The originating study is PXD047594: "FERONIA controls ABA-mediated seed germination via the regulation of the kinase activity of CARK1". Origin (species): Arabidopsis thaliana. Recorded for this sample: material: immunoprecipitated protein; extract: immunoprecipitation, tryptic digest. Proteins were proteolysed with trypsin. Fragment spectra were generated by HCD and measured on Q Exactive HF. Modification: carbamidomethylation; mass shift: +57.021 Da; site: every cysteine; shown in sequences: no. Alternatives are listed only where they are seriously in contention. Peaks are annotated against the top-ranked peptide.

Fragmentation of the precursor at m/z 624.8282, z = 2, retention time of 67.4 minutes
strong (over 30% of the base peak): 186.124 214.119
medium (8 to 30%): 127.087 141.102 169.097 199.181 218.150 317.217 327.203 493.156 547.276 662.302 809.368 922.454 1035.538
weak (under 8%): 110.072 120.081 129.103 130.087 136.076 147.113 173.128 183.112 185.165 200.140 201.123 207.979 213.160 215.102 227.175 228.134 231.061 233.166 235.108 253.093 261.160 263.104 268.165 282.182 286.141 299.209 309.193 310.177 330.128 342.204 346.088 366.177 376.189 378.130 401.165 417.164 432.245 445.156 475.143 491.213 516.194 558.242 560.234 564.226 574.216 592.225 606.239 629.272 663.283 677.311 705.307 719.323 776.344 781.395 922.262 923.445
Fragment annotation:
y1 +K	147.113
y2 +A	218.150
y3 +V	317.217
y4 +D	432.245
y5 +D	547.276
y6 +D	662.302
y7 +F	809.368
y8 +L	922.454
y9 +L	1035.538
b2 +NV	214.119
b3 +L	327.203
y1-H2O	129.103
y1-NH3	130.087
y2-H2O	200.140
y2-NH3	201.123
b3-H2O	309.193
b3-NH3	310.177
a2	186.124
a3	299.209
internal-VL-CO	185.165
internal-LL-CO	199.181
internal-VL	213.160
internal-DV	215.102
internal-LL	227.175
internal-DD	231.061
internal-LF-CO	233.166
internal-FD-CO	235.108
internal-LF	261.160
internal-FD	263.104
internal-DVA	286.141
internal-DDV	330.128
internal-DDD	346.088
internal-LFD	376.189
internal-FDD	378.130
internal-DDVA	401.165
internal-DDDV	445.156
internal-LFDD	491.213
internal-FDDD	493.156
Imm-F	120.081
Ranking:
* NVLLFDDDVAK, confident
Molecular formula: C56H89N13O19
Calculated mass: 1247.6398 Da
Precursor error: +1.7 ppm
Bond coverage: 9 of 10
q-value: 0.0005
Cleavage: one end was not made by the enzyme
Order not shown by the fragments: N1-V2